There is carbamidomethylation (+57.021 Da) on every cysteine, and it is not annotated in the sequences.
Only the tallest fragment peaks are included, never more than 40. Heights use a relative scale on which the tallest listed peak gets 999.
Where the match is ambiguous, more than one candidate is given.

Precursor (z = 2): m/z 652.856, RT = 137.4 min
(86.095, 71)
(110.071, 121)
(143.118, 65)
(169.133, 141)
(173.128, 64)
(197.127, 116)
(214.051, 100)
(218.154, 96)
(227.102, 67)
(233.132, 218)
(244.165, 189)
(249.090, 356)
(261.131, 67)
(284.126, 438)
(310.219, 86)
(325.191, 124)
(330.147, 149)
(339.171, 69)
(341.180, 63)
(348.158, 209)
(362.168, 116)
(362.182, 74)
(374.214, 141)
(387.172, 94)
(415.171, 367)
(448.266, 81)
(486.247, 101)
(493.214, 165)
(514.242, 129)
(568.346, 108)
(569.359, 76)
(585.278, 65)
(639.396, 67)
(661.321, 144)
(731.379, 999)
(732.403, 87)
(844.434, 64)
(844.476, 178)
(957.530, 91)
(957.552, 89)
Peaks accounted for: y2 +AK 218.154, y4 +MV 448.266, y7 +PGE 731.379, y8 +L 844.476, y9 +I 957.552, b3 +VTM[Oxidation] 348.158, b3-H2O 330.147, a2 173.128, int PGE 284.126, int TM[Oxidation]I 362.182, int M[Oxidation]IL 374.214, int PGEM 415.171, int PGEMV 514.242, int PGEMVA 585.278, immonium L/I 86.095
Peptide matches:
#1 VTM[Oxidation]ILPGEMVAK (0.90)
Mods: oxidation on M3
Elemental formula: C57H101N13O17S2
Intensity explained: 52%
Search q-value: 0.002
Measured neutral mass: 1303.697 Da

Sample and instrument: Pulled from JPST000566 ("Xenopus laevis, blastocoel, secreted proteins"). The sample originates from Xenopus laevis. The sample was digested using trypsin.